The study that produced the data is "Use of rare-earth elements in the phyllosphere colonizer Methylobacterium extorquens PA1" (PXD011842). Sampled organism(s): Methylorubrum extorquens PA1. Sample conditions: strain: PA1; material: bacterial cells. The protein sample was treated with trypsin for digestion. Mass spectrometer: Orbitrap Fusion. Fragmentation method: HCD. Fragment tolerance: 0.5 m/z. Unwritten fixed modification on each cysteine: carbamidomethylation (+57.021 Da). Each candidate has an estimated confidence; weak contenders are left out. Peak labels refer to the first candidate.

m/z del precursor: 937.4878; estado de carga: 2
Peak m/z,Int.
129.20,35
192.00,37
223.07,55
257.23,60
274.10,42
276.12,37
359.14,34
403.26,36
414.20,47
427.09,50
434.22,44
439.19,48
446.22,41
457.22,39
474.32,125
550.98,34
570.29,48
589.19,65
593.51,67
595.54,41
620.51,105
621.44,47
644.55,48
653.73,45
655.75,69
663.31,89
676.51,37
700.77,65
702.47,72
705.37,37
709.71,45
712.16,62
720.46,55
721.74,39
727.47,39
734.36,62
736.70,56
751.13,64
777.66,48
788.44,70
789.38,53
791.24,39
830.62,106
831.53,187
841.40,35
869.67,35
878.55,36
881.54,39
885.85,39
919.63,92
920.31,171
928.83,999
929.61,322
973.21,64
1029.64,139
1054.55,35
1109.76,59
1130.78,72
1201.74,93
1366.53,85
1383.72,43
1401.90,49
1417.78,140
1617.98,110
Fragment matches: 403.26 = y3; 474.32 = y4; 702.47 = y6; 727.47 = b7-NH3; 830.62 = y7; 928.83 = prec-H2O++; 1029.64 = y9; 1130.78 = y10; 1201.74 = y11; 1383.72 = b13-NH3; 1417.78 = y13; 1617.98 = y15
Assignment: QQTVSEATAQKIDAEVR (99%)
PTMs: none | Calculated monoisotopic mass: 1872.9541 Da | Precursor mass error: +3.7 ppm | Matched intensity: 38% | Bonds covered: 9 of 16 | Protein: ATP-dependent zinc metalloprotease FtsH (ftsH, A0A1S1P8X0) | Organism: Methylorubrum extorquens | Residues the ladder does not order: T3-V4, S5-E6, A9-Q10, I12-D13, E15-R17